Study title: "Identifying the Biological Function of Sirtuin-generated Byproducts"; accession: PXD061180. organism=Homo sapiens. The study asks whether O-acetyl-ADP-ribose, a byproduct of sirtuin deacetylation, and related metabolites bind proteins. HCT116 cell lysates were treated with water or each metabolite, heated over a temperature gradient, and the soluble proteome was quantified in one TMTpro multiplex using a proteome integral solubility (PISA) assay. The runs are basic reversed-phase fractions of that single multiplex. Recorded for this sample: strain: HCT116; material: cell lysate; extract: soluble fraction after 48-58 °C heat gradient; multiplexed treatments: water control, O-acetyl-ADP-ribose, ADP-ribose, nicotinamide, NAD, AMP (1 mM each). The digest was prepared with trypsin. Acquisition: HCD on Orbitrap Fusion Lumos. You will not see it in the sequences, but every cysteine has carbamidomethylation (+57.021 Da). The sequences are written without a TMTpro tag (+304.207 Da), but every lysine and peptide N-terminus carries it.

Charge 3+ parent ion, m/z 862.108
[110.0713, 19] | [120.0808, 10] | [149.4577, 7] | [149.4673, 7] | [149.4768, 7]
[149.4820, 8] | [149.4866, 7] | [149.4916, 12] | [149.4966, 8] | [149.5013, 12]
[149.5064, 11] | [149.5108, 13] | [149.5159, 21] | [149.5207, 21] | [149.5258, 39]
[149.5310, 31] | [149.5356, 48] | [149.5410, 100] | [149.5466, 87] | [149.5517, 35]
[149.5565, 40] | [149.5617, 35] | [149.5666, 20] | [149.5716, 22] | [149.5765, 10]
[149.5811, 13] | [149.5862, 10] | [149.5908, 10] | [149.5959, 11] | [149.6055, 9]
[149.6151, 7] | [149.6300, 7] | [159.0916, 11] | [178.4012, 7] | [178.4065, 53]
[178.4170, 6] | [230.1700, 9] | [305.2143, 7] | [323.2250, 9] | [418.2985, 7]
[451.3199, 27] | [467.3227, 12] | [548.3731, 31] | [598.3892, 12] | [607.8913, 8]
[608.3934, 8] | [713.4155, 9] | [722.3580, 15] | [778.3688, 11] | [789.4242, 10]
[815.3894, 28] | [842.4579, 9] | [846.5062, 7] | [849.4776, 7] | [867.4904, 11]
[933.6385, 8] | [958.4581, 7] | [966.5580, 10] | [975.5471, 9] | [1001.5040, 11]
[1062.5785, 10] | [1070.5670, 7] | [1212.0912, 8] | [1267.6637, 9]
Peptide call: IEWLESHQ[+0.9840]DADIEDFK (95%)
Mods: deamidation on Q8; Elemental formula: C104[13C]14H176N22[15N]4O38; Cleavages seen: 11 of 15; Measured neutral mass: 2583.302 Da; Order taken from the database: E2-L4, H7-D9
Annotated peaks: 451.3199 -> y1, 598.3892 -> y2, 713.4155 -> y3, 842.4579 -> y4, 1070.5670 -> y6, 418.2985 -> b1, 846.5062 -> b4, 975.5471 -> b5, 1062.5785 -> b6, 722.3580 -> b9(2+), 815.3894 -> b11(2+), 110.0713 -> imm H, 120.0808 -> imm F, 159.0916 -> imm W, 305.2143 -> tag ion